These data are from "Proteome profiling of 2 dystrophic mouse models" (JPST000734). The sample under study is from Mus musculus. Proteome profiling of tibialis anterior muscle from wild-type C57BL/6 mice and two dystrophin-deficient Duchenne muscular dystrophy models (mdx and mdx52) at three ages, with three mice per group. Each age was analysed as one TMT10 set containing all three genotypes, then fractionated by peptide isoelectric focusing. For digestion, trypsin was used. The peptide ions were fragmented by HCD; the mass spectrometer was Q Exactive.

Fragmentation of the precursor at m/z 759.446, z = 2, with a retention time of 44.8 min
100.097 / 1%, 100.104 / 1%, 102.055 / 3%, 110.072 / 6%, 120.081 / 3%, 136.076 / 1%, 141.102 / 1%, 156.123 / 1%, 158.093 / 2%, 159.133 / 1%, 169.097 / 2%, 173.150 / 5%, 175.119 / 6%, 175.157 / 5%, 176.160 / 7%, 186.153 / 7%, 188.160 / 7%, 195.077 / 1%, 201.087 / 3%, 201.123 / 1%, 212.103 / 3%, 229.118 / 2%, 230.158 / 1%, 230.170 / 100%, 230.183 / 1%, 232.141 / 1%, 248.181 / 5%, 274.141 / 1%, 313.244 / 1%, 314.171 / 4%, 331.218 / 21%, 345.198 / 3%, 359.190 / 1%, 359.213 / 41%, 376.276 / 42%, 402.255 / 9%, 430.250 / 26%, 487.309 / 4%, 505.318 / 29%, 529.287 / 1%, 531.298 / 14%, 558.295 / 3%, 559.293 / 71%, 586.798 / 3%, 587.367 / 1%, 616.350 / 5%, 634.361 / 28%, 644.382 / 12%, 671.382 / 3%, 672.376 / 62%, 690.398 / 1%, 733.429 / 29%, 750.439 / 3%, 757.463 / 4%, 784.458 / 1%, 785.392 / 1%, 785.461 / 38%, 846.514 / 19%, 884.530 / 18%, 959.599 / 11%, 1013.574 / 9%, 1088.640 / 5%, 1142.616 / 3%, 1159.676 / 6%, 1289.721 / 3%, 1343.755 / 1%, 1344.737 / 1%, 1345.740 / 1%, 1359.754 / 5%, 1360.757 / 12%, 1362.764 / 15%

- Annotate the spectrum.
  376.276 (y(1) +K(+229.16)), 505.318 (y(2) +E), 634.361 (y(3) +E), 733.429 (y(4) +V), 846.514 (y(5) +I), 959.599 (y(6) +L), 1088.640 (y(7) +E), 1159.676 (y(8) +A), 359.213 (b(1) +(+229.16)-E), 430.250 (b(2) +A), 559.293 (b(3) +E), 672.376 (b(4) +L), 785.461 (b(5) +I), 884.530 (b(6) +V), 1013.574 (b(7) +E), 1142.616 (b(8) +E), 487.309 (y(2)-H2O), 616.350 (y(3)-H2O), 331.218 (a(1)), 402.255 (a(2)), 531.298 (a(3)), 644.382 (a(4)), 757.463 (a(5)), 750.439 (precursor-H2O^2), 201.087 (internal-AE), 201.123 (internal-VE-CO), 229.118 (internal-VE), 314.171 (internal-AEL), 102.055 (E immonium), 230.170 (whole tag)

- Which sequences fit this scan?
    (+229.16)-EAELIVEEK(+229.16) | 99%